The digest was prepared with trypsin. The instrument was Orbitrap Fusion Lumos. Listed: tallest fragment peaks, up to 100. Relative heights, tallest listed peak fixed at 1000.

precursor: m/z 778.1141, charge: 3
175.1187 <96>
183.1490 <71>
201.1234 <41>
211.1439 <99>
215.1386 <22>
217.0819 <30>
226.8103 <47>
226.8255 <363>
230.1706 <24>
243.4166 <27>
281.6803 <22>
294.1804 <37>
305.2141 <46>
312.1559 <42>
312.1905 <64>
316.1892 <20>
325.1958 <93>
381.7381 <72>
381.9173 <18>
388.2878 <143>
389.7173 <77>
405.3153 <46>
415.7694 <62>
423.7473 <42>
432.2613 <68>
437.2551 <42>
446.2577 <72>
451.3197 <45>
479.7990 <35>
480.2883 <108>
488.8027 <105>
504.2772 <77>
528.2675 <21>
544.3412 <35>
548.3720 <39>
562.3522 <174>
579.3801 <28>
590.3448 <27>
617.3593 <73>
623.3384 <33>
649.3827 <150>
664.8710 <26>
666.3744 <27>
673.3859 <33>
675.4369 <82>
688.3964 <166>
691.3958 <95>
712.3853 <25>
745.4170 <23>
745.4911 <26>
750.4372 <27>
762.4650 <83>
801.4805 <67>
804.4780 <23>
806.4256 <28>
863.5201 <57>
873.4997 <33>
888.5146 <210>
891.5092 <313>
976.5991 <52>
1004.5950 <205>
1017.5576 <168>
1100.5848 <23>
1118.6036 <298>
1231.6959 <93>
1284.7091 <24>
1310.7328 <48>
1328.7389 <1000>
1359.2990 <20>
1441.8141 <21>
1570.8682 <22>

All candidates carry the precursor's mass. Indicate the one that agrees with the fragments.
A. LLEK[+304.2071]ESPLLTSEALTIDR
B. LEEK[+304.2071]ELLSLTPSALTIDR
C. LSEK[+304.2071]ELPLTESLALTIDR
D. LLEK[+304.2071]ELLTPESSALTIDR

C, namely LSEK[+304.2071]ELPLTESLALTIDR. Matched b and y ions stand at 9 for A, 5 for B, 19 for C and 4 for D.

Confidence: very strong, 99%
Explained peaks: 175.1187 [y1+ +R] | 504.2772 [y4+ +TID] | 617.3593 [y5+ +L] | 688.3964 [y6+ +A] | 801.4805 [y7+ +L] | 888.5146 [y8+ +S] | 1017.5576 [y9+ +E] | 1118.6036 [y10+ +T] | 1231.6959 [y11+ +L] | 1328.7389 [y12+ +P] | 664.8710 [y12++] | 1441.8141 [y13+ +L] | 1570.8682 [y14+ +E] | 201.1234 [b2+ +LS] | 762.4650 [b4+ +EK[+304.2071]] | 381.7381 [b4++] | 891.5092 [b5+ +E] | 446.2577 [b5++] | 1004.5950 [b6+ +L] | 1100.5848 [y10-H2O+] | 1310.7328 [y12-H2O+] | 312.1559 [b3-H2O+] | 873.4997 [b5-H2O+] | 437.2551 [b5-H2O++] | 649.3827 [b9-H2O++] | 863.5201 [a5+] | 976.5991 [a6+] | 183.1490 [int(LP-CO)] | 211.1439 [int(LP)] | 215.1386 [int(LT)] | 217.0819 [int(SE)] | 294.1804 [int(PLT-H2O)] | 312.1905 [int(PLT)] | 528.2675 [int(PLTES)] | 544.3412 [int(EK[+304.2071]-H2O)] | 562.3522 [int(EK[+304.2071])] | 673.3859 [int(EK[+304.2071]E-H2O)] | 675.4369 [int(K[+304.2071]EL)] | 691.3958 [int(EK[+304.2071]E)] | 804.4780 [int(EK[+304.2071]EL)] | 305.2141 [cleaved tag]